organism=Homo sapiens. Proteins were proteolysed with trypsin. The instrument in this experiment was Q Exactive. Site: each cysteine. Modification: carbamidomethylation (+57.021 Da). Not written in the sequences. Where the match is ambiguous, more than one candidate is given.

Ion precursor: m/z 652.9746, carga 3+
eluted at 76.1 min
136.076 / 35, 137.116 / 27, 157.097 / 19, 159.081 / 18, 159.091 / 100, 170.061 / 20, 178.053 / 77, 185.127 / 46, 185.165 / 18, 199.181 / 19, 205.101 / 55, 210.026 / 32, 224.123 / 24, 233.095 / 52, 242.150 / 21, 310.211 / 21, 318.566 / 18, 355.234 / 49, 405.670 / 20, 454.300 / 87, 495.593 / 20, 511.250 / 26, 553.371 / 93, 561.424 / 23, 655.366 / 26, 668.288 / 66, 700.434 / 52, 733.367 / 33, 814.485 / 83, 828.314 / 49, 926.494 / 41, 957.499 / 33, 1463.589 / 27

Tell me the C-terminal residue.
Arginine (R)

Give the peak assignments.
185.127 -> y1 | 242.150 -> y2 | 355.234 -> y3 | 454.300 -> y4 | 553.371 -> y5 | 700.434 -> y6 | 814.485 -> y7 | 668.288 -> b5 | 828.314 -> b6 | 926.494 -> y8-NH3 | 159.091 -> Imm-W

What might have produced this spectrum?
R[Label:13C(6)15N(4)]EQEDCWENFVVLGR[Label:13C(6)15N(4)] (99%)

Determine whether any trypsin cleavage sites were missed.
None were missed.